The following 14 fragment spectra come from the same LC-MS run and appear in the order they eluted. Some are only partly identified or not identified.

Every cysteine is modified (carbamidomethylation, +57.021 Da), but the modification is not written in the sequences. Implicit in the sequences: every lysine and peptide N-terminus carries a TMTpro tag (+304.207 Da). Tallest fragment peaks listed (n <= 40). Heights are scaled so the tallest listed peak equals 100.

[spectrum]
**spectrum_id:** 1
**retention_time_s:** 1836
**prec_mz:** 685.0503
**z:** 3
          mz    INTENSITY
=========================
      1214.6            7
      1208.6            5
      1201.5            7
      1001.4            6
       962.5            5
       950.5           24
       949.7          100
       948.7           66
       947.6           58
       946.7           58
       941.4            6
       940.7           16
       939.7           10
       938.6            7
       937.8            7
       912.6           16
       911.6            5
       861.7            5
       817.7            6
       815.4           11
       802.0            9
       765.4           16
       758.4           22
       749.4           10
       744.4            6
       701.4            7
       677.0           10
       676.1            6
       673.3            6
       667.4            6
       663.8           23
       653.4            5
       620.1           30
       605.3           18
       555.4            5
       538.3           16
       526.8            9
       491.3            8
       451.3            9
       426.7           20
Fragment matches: 451.3 = y1, 538.3 = y2, 701.4 = y3, 815.4 = y4, 1001.4 = y6, 1201.5 = y8, 426.7 = b2(2+), 491.3 = b3(2+), 526.8 = b4(2+), 555.4 = b5(2+), 620.1 = b6(2+), 677.0 = b7(2+), 758.4 = b8(2+), 802.0 = b9(2+), 749.4 = b8-18(2+)
Peptide: KDEAGENYSK
Match probability: 99%

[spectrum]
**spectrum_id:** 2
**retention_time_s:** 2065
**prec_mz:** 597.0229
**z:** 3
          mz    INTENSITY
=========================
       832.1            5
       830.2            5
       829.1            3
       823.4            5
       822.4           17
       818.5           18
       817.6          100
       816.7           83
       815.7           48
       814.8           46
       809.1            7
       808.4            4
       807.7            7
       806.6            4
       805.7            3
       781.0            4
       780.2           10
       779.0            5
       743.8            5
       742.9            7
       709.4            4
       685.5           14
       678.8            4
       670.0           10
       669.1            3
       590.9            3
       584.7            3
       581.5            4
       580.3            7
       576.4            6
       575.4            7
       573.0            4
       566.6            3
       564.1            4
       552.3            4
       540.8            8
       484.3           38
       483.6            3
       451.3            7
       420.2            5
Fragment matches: 451.3 = y1, 580.3 = y2, 709.4 = y3, 822.4 = y4, 685.5 = y6(2+), 420.2 = b1, 484.3 = b3(2+), 670.0 = b6(2+), 823.4 = y4 iso1
Peptide: DKDLEEK
Match probability: 98%

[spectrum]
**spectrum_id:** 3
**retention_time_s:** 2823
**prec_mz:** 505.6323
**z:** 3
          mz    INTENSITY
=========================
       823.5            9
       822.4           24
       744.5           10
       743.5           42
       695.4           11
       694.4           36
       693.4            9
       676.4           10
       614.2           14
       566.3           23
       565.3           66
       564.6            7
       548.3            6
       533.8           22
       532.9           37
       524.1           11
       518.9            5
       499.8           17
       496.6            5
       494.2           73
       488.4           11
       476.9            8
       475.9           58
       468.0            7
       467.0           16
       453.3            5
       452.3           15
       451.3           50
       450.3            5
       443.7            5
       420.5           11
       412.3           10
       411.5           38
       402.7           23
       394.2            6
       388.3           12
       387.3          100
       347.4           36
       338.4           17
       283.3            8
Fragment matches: 451.3 = y1, 693.4 = y3, 347.4 = y3(2+), 411.5 = y4(2+), 694.4 = b3, 822.4 = b4, 532.9 = b6(2+), 283.3 = y2(2+) or b2(2+), 402.7 = b4-18(2+) or y4-17(2+), 467.0 = b5-18(2+) or y5-18(2+), 475.9 = y5(2+) or b5(2+), 565.3 = y2 or b2, 676.4 = b3-18 or y3-17, 499.8 = p-18(3+), 695.4 = b3 iso1, 823.5 = b4 iso1
Peptide: FLEQQNK
Match probability: 90%

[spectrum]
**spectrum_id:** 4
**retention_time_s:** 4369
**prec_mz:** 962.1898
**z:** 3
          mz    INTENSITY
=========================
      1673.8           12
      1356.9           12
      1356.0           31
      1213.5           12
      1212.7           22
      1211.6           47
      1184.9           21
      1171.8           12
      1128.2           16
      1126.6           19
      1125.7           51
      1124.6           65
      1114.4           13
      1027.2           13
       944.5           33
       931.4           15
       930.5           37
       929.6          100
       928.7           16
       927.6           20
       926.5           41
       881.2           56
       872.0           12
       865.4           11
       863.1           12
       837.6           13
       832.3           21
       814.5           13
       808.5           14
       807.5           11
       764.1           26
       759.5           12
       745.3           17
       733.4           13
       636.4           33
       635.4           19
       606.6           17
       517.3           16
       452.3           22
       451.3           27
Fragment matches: 517.3 = y5, 926.5 = y9, 1124.6 = y11, 1211.6 = y12, 606.6 = y12(2+), 759.5 = b5, 1673.8 = b14, 837.6 = b14(2+), 881.2 = b15(2+), 1128.2 = b20(2+), 1184.9 = b21(2+), 1356.0 = b25(2+), 764.1 = b13-18(2+), 929.6 = b7 or b16(2+), 927.6 = y9 iso1
Peptide: ALAAQGLPVSCTAESPTPQALATGIR
Match probability: 90%

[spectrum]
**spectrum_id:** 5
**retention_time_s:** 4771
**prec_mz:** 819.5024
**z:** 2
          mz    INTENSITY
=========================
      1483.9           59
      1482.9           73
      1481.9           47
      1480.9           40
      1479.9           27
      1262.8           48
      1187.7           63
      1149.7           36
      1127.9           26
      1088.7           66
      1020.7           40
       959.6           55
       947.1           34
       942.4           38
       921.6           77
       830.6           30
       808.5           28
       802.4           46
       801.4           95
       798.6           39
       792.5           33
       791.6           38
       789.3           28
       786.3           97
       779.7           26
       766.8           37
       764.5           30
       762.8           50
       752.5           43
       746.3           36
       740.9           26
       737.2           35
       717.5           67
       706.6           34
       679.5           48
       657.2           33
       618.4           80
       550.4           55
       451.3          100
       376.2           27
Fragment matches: 451.3 = y1, 550.4 = y2, 679.5 = y3, 808.5 = y4, 921.6 = y5, 1020.7 = y6, 1149.7 = y7, 1262.8 = y8, 376.2 = b1, 618.4 = b3, 717.5 = b4, 830.6 = b5, 959.6 = b6, 1088.7 = b7, 1187.7 = b8
Peptide: ALEVLEEVK
Match probability: 99%

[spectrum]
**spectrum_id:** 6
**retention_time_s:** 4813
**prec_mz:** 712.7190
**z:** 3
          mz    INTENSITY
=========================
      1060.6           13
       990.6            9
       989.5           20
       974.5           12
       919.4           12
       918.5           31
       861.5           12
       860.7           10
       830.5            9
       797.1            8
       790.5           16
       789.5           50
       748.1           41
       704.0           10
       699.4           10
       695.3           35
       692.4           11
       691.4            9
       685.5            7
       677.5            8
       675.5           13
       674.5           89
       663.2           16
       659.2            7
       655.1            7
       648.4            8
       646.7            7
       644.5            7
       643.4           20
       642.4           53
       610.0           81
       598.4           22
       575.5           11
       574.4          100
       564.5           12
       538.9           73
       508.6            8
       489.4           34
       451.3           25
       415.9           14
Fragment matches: 642.4 = y6, 789.5 = y7, 918.5 = y8, 989.5 = y9, 1060.6 = y10, 830.5 = b6, 415.9 = b6(2+), 489.4 = b7(2+), 538.9 = b8(2+), 574.4 = b9(2+), 610.0 = b10(2+), 674.5 = b11(2+), 748.1 = b12(2+), 860.7 = b15(2+), 643.4 = y6 iso1, 790.5 = y7 iso1, 919.4 = y8 iso1, 990.6 = y9 iso1
Peptide: SQPAAAFVAAEFPGAELR
Match probability: 90%

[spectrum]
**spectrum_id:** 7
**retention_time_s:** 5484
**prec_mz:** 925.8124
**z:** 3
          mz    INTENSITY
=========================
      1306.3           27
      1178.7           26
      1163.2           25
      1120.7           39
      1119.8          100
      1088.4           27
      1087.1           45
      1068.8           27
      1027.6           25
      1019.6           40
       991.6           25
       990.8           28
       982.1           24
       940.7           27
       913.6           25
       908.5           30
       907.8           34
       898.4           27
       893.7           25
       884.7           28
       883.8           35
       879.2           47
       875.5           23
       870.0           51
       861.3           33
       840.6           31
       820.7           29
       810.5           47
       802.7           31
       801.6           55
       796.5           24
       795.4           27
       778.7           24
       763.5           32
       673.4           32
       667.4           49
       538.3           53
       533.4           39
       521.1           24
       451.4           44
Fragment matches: 451.4 = y1, 538.3 = y2, 667.4 = y3, 795.4 = y4, 1178.7 = y18(2+), 533.4 = b2, 840.6 = b5, 810.5 = b12(2+), 883.8 = b13(2+), 940.7 = b14(2+), 990.8 = b15(2+), 1119.8 = b17(2+), 1163.2 = b18(2+), 801.6 = b12-18(2+), 982.1 = b15-18(2+)
Peptide: DLPPLSSSEMEEFLTQESK
Match probability: 90%

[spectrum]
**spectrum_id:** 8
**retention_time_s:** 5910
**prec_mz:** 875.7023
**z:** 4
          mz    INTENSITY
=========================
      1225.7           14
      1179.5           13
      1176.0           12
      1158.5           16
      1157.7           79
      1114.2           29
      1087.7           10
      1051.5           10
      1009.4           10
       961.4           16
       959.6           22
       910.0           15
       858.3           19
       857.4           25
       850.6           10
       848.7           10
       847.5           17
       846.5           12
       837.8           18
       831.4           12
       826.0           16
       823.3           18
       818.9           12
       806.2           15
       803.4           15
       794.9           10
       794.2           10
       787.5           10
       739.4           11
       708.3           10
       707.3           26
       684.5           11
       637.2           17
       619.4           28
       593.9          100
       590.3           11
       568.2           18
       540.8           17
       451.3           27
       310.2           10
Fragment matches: 451.3 = y1, 619.4 = y3, 310.2 = y3(2+), 593.9 = y8(2+), 1114.2 = b17(2+), 1157.7 = b18(2+)
Peptide: FTLPGEIDIDSISYEELSPPDEEPAK
Match probability: 60%
Alternatives: anything else 40%

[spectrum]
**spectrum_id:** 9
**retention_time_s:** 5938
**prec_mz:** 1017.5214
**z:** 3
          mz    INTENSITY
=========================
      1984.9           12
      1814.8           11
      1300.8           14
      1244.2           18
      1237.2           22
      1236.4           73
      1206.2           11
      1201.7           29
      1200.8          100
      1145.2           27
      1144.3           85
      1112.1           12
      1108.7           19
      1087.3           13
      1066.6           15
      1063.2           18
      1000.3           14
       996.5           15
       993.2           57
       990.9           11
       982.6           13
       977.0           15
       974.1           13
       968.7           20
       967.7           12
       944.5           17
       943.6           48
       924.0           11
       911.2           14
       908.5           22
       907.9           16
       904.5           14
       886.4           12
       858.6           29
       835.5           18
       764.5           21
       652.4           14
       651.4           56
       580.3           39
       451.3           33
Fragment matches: 451.3 = y1, 580.3 = y2, 651.4 = y3, 764.5 = y4, 835.5 = y5, 1066.6 = y7, 858.6 = b12(2+), 1814.8 = b13, 907.9 = b13(2+), 943.6 = b14(2+), 1984.9 = b15, 993.2 = b15(2+), 1108.7 = b17(2+), 1144.3 = b18(2+), 1200.8 = b19(2+), 1236.4 = b20(2+), 1300.8 = b21(2+), 652.4 = y3 iso1
Peptide: SIPDYDFESDEIVAVCAAIAEK
Match probability: 90%

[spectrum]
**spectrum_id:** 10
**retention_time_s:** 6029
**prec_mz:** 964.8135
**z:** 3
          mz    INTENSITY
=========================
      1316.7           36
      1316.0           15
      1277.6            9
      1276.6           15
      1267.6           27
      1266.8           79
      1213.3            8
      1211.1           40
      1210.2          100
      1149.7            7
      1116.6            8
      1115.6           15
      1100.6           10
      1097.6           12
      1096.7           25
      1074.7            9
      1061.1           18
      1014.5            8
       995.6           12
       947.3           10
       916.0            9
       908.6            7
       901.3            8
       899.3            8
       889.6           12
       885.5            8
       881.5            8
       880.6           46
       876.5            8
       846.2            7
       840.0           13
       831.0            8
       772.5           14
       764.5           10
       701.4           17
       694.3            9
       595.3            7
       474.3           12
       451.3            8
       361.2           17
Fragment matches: 361.2 = y3, 474.3 = y4, 701.4 = y6, 772.5 = y7, 885.5 = y8, 1014.5 = y9, 1115.6 = y10, 1276.6 = b8, 840.0 = b12(2+), 889.6 = b13(2+), 1061.1 = b16(2+), 1096.7 = b17(2+), 1210.2 = b19(2+), 1266.8 = b20(2+), 1316.0 = b21(2+), 1074.7 = y20-18(2+), 831.0 = b12-18(2+), 880.6 = b13-18(2+), 995.6 = b15-18(2+), 1116.6 = y10 iso1, 1277.6 = b8 iso1
Peptide: CYVDM(ox)STVDADTVTELAQVIVSR
Match probability: 90%

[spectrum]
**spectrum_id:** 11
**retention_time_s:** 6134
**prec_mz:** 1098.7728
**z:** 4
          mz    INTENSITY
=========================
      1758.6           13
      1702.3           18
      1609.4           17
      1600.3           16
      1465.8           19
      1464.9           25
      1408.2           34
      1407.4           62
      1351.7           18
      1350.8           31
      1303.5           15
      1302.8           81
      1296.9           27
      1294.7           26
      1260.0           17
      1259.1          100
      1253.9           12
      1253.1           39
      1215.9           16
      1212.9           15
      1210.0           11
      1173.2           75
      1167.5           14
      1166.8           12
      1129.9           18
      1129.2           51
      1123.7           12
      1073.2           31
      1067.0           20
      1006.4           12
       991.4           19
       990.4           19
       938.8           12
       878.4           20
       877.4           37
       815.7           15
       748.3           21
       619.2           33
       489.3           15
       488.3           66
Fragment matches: 488.3 = y4, 619.2 = y5, 748.3 = y6, 877.4 = y7, 990.4 = y8, 1259.1 = y21(2+), 1212.9 = b19(2+), 1350.8 = b21(2+), 1407.4 = b22(2+), 1464.9 = b23(2+), 1758.6 = b28(2+), 489.3 = y4 iso1, 878.4 = y7 iso1
Peptide: EYLIM(ox)GLDGATYDLEGHPQYLLDSNSWIEEMPSER
Match probability: 90%

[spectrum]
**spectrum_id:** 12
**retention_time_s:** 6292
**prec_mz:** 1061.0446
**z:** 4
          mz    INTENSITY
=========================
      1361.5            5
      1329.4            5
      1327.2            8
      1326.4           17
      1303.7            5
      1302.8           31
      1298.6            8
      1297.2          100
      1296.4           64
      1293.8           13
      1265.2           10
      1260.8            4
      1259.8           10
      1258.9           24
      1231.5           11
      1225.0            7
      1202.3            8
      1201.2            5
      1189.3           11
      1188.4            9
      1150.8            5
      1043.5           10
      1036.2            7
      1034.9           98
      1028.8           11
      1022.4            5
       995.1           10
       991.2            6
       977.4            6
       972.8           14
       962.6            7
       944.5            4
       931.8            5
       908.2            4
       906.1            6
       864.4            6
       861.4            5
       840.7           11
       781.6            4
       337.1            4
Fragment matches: 337.1 = y3, 781.6 = b9(2+), 1189.3 = b16(2+), 1225.0 = b17(2+), 1231.5 = y11-18, 1302.8 = b7-18
Peptide: KQVTPSAIQSETEQLQAAAMAAEAEQQLETIACS
Match probability: 60%
Alternatives: anything else 40%

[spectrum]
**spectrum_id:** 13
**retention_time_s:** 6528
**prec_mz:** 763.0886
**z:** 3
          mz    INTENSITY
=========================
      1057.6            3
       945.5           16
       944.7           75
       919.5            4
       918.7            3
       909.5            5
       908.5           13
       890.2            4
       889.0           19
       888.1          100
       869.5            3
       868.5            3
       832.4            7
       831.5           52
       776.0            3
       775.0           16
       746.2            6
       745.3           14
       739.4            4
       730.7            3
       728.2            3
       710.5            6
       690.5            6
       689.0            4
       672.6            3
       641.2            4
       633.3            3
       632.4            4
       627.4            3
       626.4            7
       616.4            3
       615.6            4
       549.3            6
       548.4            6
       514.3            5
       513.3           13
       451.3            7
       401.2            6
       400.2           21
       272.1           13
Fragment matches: 272.1 = y2, 400.2 = y3, 513.3 = y4, 626.4 = y5, 739.4 = y6, 868.5 = y7, 690.5 = y12(2+), 632.4 = b3, 908.5 = b5, 710.5 = b10(2+), 775.0 = b11(2+), 831.5 = b12(2+), 888.1 = b13(2+), 944.7 = b14(2+), 401.2 = y3 iso1, 514.3 = y4 iso1, 627.4 = y5 iso1, 909.5 = b5 iso1
Peptide: DLVEFPADDLELLLQPR
Match probability: 99%

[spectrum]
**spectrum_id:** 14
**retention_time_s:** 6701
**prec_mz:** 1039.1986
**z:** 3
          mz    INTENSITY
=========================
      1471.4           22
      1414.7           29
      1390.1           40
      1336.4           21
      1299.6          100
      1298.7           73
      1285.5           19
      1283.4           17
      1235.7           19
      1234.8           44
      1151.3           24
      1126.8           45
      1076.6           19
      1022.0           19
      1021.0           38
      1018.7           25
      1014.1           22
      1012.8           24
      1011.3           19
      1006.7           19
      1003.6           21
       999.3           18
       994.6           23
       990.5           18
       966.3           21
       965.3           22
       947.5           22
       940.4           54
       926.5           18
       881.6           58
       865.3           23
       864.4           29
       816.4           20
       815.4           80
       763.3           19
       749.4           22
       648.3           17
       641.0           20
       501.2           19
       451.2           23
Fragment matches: 501.2 = y3, 648.3 = y4, 749.4 = y5, 864.4 = y6, 965.3 = y7, 1336.4 = y10, 1151.3 = y20(2+), 815.4 = b5, 1298.7 = b10, 1076.6 = b18(2+), 1126.8 = b19(2+), 1234.8 = b21(2+), 1390.1 = b23(2+), 1471.4 = b24(2+), 947.5 = y7-18, 881.6 = b15-18(2+), 816.4 = b5 iso1
Peptide: GQPDLPEGSLPIATVEELTDTFYYR
Match probability: 90%

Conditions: Species sampled: Homo sapiens. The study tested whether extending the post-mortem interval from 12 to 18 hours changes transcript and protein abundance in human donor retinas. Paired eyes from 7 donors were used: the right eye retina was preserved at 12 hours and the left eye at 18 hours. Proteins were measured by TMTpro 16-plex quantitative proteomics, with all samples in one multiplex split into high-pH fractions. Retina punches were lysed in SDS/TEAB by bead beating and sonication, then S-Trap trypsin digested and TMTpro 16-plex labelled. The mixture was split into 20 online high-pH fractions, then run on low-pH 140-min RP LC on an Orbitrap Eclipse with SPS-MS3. Cleaved with trypsin. Mass spectrometer Orbitrap Eclipse, fragmentation CID. Fragment m/z values are accurate only to about 0.5.